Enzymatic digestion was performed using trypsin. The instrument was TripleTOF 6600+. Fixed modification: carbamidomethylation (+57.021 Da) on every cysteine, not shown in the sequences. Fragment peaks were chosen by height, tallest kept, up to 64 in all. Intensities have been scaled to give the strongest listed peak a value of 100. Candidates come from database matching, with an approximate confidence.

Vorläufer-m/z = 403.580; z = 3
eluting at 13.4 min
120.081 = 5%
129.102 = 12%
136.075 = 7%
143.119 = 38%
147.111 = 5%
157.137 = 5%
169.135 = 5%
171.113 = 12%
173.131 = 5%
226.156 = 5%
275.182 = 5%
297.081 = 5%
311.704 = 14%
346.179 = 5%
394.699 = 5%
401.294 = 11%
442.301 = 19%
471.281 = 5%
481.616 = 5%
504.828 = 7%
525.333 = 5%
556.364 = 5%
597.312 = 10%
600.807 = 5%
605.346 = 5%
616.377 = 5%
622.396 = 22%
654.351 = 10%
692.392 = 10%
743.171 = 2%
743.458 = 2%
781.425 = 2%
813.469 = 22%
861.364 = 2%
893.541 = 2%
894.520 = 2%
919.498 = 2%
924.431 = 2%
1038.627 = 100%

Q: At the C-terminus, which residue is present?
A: Lysine, K.

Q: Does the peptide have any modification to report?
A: No modification to report.

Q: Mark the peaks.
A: [(147.111, "y1"), (173.131, "y3 2+"), (442.301, "y4"), (813.469, "y7"), (471.281, "y8 2+"), (1038.627, "y9"), (171.113, "b2"), (654.351, "b6"), (129.102, "y1-H2O"), (143.119, "a2"), (226.156, "int. PK")]

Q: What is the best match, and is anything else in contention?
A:
1. AVPKEEIPVVK | almost certain

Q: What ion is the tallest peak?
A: The signal at m/z 1038.627 is annotated y9: the last 9 residues (PKEEIPVVK), charge 1+.